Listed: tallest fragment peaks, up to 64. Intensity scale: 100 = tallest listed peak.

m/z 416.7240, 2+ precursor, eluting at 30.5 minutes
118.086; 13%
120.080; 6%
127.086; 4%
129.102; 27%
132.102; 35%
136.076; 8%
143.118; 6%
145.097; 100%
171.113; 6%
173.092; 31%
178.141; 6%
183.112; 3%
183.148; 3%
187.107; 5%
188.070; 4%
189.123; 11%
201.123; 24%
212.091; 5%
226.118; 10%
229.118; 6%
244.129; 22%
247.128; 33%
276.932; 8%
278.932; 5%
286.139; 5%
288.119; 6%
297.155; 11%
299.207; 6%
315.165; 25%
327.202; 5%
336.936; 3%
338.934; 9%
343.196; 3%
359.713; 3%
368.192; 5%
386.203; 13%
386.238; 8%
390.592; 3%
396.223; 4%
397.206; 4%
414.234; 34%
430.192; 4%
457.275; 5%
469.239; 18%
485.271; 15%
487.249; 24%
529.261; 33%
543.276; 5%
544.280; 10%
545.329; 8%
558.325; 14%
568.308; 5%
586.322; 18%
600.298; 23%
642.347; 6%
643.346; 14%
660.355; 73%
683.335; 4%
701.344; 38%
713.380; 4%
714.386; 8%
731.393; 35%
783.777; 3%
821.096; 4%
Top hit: TADKAVDL (99%)
Modifications: none; Elemental formula: C35H61N9O14; Monoisotopic mass: 831.4338 Da; Mass error: -0.4 ppm; Backbone bonds with an ion: 6 of 7; Source protein: DNA polymerase alpha catalytic subunit (POLA1, P09884); Protein positions: 146-153; Protein's organism: Homo sapiens
Fragment annotation:
m/z 145.097: a2
m/z 660.355: y6
m/z 701.344: b7
m/z 731.393: y7
m/z 132.102: y1
m/z 414.234: internal-DKAV
m/z 247.128: y2
m/z 173.092: b2
m/z 315.165: internal-ADK
m/z 487.249: b5
m/z 244.129: b5(2+)
m/z 586.322: b6
m/z 469.239: b5-H2O
m/z 558.325: a6
m/z 386.203: internal-ADKA
m/z 545.329: y5
m/z 299.207: internal-KAV
m/z 143.118: internal-AV-CO
m/z 229.118: y2-H2O
m/z 642.347: y6-H2O
m/z 171.113: internal-AV
m/z 288.119: b3
m/z 286.139: internal-AVD
m/z 568.308: b6-H2O
m/z 683.335: b7-H2O
m/z 713.380: y7-H2O

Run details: This sample is of Homo sapiens origin. Recorded for this sample: strain: C8166; material: T cell line cells; treatment: HIV-1 IIIB infection; extract: HLA class I-bound peptides (W6/32 immunoprecipitation). Measurement was carried out with no protease digestion. For these measurements the instrument was Orbitrap Fusion Lumos.